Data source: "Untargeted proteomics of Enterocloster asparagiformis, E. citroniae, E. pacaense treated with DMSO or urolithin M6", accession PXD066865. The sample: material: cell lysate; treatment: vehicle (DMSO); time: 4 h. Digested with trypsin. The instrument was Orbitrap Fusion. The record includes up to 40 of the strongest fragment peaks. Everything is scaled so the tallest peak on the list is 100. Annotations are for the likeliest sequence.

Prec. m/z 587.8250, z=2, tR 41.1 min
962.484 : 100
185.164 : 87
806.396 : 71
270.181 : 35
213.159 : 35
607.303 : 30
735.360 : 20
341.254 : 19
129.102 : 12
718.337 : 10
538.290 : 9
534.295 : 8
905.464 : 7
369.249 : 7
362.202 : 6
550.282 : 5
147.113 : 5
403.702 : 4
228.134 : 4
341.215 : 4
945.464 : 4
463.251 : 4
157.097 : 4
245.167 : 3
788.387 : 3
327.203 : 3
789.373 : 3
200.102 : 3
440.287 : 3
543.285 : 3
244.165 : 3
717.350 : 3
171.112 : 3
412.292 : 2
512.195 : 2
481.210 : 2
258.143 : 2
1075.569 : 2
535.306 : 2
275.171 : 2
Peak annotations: [(147.11, "y1 +K"), (275.17, "y2 +Q"), (362.20, "y3 +S"), (463.25, "y4 +T"), (550.28, "y5 +S"), (607.30, "y6 +G"), (735.36, "y7 +Q"), (806.40, "y8 +A"), (403.70, "y8 2+"), (905.46, "y9 +V"), (962.48, "y10 +G"), (1075.57, "y11 +I"), (538.29, "y11 2+"), (213.16, "b2 +VI"), (270.18, "b3 +G"), (369.25, "b4 +V"), (440.29, "b5 +A"), (129.10, "y1-H2O"), (258.14, "y2-NH3"), (717.35, "y7-H2O"), (718.34, "y7-NH3"), (788.39, "y8-H2O"), (789.37, "y8-NH3"), (945.46, "y10-NH3"), (185.16, "a2"), (341.25, "a4"), (412.29, "a5"), (157.10, "internal GV"), (171.11, "internal IG"), (200.10, "internal AQ"), (228.13, "internal GVA"), (341.22, "internal IGVA")]
Proposed peptide: VIGVAQGSTSQK
P(correct): 99%
Modifications: none; Calculated monoisotopic mass: 1173.6354 Da; Share of listed intensity explained: 95%; Cleavages seen: 11 of 11; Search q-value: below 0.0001; Source protein: ABC transporter, substrate-binding protein, family 3 (CLOSTASPAR_00467, C0CU18); Protein's organism: [Clostridium] asparagiforme; Precursor neutral mass: 1173.635 Da; Stretches of unproven order: none